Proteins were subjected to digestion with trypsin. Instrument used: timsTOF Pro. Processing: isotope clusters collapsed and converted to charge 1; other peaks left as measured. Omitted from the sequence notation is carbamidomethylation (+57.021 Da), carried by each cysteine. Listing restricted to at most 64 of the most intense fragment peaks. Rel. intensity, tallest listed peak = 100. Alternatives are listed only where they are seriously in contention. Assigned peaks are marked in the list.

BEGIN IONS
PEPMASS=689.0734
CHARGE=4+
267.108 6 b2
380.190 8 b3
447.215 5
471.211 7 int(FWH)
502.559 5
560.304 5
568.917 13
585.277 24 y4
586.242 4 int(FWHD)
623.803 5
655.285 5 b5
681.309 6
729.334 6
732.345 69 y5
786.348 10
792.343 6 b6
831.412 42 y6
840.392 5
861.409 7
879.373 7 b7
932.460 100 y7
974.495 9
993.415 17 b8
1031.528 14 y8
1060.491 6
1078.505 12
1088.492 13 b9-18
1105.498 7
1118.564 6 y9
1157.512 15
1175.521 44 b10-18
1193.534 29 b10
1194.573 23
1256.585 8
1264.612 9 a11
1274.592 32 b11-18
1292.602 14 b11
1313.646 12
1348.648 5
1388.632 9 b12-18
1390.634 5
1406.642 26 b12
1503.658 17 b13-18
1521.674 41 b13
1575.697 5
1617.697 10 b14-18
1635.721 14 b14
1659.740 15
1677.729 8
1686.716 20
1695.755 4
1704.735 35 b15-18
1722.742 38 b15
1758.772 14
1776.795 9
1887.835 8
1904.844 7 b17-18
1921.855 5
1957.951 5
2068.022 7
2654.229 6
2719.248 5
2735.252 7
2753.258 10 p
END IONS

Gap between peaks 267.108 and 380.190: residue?
It works out to 113.082, which fits leucine or isoleucine (L/I) (residue mass 113.084).

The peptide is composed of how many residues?
Number of residues: 23.

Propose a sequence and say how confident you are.
EHIM(+15.99)QHSNLSVNDNSVTVFWHDK
Confidence: confident

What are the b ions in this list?
b2, b3, b5, b6, b7, b8, b10, b11, b12, b13, b14 and b15.

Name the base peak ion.
Assignment for m/z 932.460: y7, i.e. the last 7 residues (TVFWHDK), charge 1+.

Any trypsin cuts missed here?
There are none.